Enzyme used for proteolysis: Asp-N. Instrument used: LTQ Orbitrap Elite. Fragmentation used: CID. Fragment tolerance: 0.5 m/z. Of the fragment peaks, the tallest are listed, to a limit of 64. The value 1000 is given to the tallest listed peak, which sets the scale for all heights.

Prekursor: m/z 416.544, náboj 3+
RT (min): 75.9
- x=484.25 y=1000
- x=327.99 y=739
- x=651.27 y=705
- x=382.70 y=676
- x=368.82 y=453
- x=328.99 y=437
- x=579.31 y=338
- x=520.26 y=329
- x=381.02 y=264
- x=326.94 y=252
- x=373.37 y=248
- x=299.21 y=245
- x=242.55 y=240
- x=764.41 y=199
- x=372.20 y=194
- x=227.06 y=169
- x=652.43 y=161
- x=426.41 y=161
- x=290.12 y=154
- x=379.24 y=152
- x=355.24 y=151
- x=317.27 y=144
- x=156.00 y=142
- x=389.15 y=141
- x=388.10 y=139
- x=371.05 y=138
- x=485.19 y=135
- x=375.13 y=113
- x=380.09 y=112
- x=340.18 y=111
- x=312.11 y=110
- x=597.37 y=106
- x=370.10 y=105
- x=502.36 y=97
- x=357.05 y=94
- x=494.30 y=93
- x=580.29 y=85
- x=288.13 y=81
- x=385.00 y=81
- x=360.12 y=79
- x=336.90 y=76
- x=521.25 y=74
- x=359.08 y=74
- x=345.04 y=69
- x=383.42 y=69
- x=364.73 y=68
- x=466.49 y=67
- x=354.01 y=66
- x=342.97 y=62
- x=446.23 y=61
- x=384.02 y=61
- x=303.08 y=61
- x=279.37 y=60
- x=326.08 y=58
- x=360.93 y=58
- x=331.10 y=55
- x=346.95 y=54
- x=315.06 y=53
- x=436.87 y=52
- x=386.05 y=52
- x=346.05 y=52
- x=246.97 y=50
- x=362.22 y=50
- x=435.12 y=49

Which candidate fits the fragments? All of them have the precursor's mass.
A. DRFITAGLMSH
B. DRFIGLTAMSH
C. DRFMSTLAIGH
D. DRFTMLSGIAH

Candidate D: DRFTMLSGIAH. The number of matched b and y ions is 4 for A, 2 for B, 4 for C and 14 for D.

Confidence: 99%
Assigned peaks:
y1: 156.00
y2: 227.06
y3: 340.18
y5: 484.25
y5++: 242.55
y6: 597.37
y6++: 299.21
y7++: 364.73
b4: 520.26
b5: 651.27
b5++: 326.08
b6: 764.41
b6++: 382.70
b7++: 426.41
y4-H2O: 379.24
b5-H2O++: 317.27
y5 iso1: 485.19
b4 iso1: 521.25
b5 iso1: 652.43